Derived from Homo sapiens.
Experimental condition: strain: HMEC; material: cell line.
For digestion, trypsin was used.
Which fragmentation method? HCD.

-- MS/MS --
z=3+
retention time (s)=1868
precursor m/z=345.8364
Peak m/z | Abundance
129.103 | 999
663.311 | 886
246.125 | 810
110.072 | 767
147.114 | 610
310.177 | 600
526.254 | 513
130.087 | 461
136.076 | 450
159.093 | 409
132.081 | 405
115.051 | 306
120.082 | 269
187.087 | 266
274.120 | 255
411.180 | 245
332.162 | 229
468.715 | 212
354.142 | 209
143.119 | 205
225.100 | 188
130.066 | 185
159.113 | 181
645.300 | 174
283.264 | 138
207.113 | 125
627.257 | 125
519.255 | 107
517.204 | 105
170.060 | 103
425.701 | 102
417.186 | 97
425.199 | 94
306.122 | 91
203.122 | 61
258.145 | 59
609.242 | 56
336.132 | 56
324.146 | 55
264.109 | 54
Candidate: VSWHSEYK
Probability: 99%
Other contenders: none found
Elemental formula: C48H66N12O14
Monoisotopic mass: 1034.4821 Da
Species: Homo sapiens
Neutral mass: 1034.487 Da
Marked peaks:
Imm-H: 110.072
y1-H2O: 129.103
y1-NH3: 130.087
Imm-Y: 136.076
y1: 147.114
Imm-W: 159.093
a2: 159.113
internal HS: 225.100
internal SW-CO: 246.125
internal SW: 274.120
y2: 310.177
internal WH: 324.146
y5^2: 332.162
internal HSE-H2O: 336.132
internal HSE: 354.142
internal SWH: 411.180
y6^2: 425.199
y6^2 iso1: 425.701
y7^2: 468.715
internal HSEY: 517.204
y4: 526.254
y5-H2O: 645.300
y5: 663.311